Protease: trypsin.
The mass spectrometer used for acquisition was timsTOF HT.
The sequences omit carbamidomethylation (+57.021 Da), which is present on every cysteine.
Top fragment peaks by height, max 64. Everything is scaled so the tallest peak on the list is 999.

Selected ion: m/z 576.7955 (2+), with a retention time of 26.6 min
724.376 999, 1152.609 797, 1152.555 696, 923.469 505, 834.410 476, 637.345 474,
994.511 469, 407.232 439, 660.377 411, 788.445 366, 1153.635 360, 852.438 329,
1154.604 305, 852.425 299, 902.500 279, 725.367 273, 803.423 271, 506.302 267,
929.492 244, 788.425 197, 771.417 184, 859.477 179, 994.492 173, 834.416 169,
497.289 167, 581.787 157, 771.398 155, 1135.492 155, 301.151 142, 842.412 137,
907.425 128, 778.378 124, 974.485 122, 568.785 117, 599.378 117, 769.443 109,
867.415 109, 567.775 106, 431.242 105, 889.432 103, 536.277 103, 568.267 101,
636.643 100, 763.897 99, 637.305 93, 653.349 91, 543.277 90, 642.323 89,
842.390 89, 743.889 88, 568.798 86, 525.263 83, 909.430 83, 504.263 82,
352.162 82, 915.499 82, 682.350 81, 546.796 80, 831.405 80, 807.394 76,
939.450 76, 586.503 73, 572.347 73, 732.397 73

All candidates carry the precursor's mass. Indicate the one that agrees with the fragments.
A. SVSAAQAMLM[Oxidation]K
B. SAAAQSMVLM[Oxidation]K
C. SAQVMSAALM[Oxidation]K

Option B.

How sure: 0.99
Assignments:
| m/z | ion |
|---|---|
| 301.151 | b4 |
| 407.232 | y3 |
| 506.302 | y4 |
| 637.345 | y5 |
| 660.377 | y6-CH4SO |
| 724.376 | y6 |
| 834.416 | y7-H2O |
| 842.412 | b9-NH3 |
| 852.438 | y7 |
| 859.477 | y8-CH4SO |
| 923.469 | y8 |
| 994.511 | y9 |